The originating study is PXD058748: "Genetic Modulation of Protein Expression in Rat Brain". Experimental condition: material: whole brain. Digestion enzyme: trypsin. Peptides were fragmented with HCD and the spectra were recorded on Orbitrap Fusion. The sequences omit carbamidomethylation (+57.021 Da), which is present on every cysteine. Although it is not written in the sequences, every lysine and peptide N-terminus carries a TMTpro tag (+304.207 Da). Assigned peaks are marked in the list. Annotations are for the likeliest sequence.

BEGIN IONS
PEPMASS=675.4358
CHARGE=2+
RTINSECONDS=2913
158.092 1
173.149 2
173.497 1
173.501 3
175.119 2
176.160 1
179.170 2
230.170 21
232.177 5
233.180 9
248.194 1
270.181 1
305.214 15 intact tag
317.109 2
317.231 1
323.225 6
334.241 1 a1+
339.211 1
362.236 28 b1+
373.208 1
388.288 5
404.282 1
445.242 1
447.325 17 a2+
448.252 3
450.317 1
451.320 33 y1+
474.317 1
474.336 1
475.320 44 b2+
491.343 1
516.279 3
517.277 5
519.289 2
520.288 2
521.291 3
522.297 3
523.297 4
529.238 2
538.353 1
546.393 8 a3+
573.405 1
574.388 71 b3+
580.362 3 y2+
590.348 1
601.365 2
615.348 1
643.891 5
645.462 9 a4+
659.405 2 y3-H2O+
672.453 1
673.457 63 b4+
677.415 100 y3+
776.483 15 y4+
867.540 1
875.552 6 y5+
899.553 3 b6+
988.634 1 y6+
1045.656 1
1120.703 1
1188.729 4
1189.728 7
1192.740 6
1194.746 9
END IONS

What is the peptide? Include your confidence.
GIVVPEK
Conf.: 0.99
Could also be: n/a

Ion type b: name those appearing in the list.
b1, b2, b3, b4 and b6.

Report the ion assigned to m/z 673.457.
At m/z 673.457: b4+, corresponding to the first 4 residues (GIVV), charge 1+.

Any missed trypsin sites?
Count: 0.